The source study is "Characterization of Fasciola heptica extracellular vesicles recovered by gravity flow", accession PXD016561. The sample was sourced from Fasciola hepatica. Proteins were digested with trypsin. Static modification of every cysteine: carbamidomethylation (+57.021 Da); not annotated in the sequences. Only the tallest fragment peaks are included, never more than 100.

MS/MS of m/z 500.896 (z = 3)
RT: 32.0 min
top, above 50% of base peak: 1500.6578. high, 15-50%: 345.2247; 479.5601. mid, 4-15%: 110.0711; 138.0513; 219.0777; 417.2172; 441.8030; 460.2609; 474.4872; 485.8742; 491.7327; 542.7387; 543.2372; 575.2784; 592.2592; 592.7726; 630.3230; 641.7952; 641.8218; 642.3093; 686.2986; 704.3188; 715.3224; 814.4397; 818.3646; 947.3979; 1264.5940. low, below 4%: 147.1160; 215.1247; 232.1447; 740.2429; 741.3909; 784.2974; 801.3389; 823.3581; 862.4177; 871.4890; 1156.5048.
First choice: AM(ox)VVHENEDDLGR
Est. probability: 99%
Modified residues: oxidation on M2; Elemental formula: C60H97N19O24S; Theoretical neutral mass: 1499.6675 Da; Intensity explained: 40%; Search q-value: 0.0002; Neutral mass: 1499.666 Da; Order not fixed by the main ion series: G12-R13
Peak annotations: 110.0711 (imm H); 219.0777 (b_2+); 232.1447 (y_2+); 345.2247 (y_3+); 417.2172 (b_4+); 479.5601 (prec-CH4SO+++); 542.7387 (y_9++); 575.2784 (y_5+); 592.2592 (y_10++); 641.7952 (y_11++); 686.2986 (y_6-H2O+); 704.3188 (y_6+); 715.3224 (y_12++); 801.3389 (y_7-NH3+); 818.3646 (y_7+); 947.3979 (y_8+); 1264.5940 (y_11-H2O+)